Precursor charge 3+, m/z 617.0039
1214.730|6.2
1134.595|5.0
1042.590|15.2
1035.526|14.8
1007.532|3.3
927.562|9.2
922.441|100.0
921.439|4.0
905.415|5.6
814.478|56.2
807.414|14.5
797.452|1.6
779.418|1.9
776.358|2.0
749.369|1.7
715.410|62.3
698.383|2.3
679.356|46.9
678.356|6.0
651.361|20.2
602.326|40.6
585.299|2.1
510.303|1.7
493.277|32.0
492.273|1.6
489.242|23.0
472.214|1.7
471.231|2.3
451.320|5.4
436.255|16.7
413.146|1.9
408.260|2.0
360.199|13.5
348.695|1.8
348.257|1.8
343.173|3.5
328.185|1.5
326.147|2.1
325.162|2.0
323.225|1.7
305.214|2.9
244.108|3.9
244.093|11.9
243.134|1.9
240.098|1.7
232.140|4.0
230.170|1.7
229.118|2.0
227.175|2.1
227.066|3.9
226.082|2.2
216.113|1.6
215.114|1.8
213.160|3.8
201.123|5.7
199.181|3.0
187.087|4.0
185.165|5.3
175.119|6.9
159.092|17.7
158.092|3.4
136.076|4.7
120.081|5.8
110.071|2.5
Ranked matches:
- [TMTpro]-MGWQDIVLLEQGR 99%
Formula: C76[13C]7H134N20[15N]2O23S
Calculated monoisotopic mass: 1847.9888 Da
Precursor error: +0.6 ppm
Intensity explained: 90%
Bond coverage: 12 of 12
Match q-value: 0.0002
Protein: Pyruvate dehydrogenase phosphatase regulatory subunit, mitochondrial (Pdpr, A0A8I5ZQQ3)
Precursor neutral mass: 1847.990 Da
Residues whose order the peaks leave open: none
Ion assignments:
1214.730|6.2 = ?
1134.595|5.0 = b7
1042.590|15.2 = y9
1035.526|14.8 = b6
1007.532|3.3 = a6
927.562|9.2 = y8
922.441|100.0 = b5
921.439|4.0 = ?
905.415|5.6 = b5-17
814.478|56.2 = y7
807.414|14.5 = b4
797.452|1.6 = y7-17
779.418|1.9 = a4
776.358|2.0 = ?
749.369|1.7 = ?
715.410|62.3 = y6
698.383|2.3 = y6-17
679.356|46.9 = b3
678.356|6.0 = ?
651.361|20.2 = a3
602.326|40.6 = y5
585.299|2.1 = y5-17
510.303|1.7 = ?
493.277|32.0 = b2
492.273|1.6 = ?
489.242|23.0 = y4
472.214|1.7 = y4-17
471.231|2.3 = y4-18
451.320|5.4 = ?
436.255|16.7 = b1
413.146|1.9 = ?
408.260|2.0 = a1
360.199|13.5 = y3
348.695|1.8 = ?
348.257|1.8 = ?
343.173|3.5 = y3-17
328.185|1.5 = int DIV
326.147|2.1 = ?
325.162|2.0 = ?
323.225|1.7 = ?
305.214|2.9 = cleaved tag
244.108|3.9 = int GW
244.093|11.9 = int QD
243.134|1.9 = int LE
240.098|1.7 = ?
232.140|4.0 = y2
230.170|1.7 = ?
229.118|2.0 = int DI
227.175|2.1 = int LL
227.066|3.9 = ?
226.082|2.2 = ?
216.113|1.6 = int GW-28
215.114|1.8 = y2-17
213.160|3.8 = int IV
201.123|5.7 = int DI-28
199.181|3.0 = int LL-28
187.087|4.0 = ?
185.165|5.3 = int IV-28
175.119|6.9 = y1
159.092|17.7 = imm(W)
158.092|3.4 = y1-17
136.076|4.7 = ?
120.081|5.8 = ?
110.071|2.5 = ?

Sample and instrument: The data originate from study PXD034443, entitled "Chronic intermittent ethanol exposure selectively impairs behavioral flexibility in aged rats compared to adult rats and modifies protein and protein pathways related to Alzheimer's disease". The sample is from Rattus norvegicus. Sample details: material: hippocampus; time: young adult (8 weeks old at start); tmt mix: ethanol gavage and water gavage rats; fraction: 6. The digestion used trypsin. Instrument used: Q Exactive HF.